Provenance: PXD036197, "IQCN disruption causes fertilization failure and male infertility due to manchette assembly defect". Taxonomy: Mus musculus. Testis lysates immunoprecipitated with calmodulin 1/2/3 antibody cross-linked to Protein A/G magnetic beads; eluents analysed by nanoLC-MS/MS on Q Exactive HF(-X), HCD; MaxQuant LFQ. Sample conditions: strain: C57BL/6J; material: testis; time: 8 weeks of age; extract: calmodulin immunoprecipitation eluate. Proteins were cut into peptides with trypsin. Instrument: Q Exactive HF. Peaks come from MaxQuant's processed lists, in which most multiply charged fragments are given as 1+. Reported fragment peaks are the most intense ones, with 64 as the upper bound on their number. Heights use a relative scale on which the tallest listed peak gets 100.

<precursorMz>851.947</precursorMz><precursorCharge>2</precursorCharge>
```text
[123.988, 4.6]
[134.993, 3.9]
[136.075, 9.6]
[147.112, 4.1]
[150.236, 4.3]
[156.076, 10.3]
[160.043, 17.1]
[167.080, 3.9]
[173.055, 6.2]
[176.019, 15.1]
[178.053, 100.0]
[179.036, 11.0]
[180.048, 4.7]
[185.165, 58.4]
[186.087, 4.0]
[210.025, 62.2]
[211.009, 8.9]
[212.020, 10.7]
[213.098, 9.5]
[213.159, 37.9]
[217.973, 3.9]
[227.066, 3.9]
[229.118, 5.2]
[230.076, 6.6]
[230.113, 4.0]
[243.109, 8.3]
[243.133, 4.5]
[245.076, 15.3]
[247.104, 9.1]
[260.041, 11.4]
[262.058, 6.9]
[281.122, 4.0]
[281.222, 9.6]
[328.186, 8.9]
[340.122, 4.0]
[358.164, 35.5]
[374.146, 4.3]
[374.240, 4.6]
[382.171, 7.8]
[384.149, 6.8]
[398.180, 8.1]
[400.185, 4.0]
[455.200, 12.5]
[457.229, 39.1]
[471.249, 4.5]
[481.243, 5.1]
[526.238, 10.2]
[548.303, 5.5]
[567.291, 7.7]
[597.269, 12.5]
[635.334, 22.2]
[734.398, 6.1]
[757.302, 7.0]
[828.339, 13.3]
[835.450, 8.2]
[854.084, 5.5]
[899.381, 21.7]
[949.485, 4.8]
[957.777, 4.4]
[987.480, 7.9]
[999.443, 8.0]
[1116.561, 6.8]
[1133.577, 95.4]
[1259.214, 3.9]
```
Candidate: VIEDLPSNTVSSSNLK
Confidence: high, 99%
Elemental formula: C72H123N19O28; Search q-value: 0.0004; Protein's organism: Mus musculus
Fragment matches: 147.11 y1 | 185.17 a2 | 213.16 b2 | 374.24 y3 | 457.23 b4 | 548.30 y5 | 567.29 y11 2+ | 635.33 y6 | 734.40 y7 | 835.45 y8 | 949.49 y9 | 1116.56 y11-NH3 | 1133.58 y11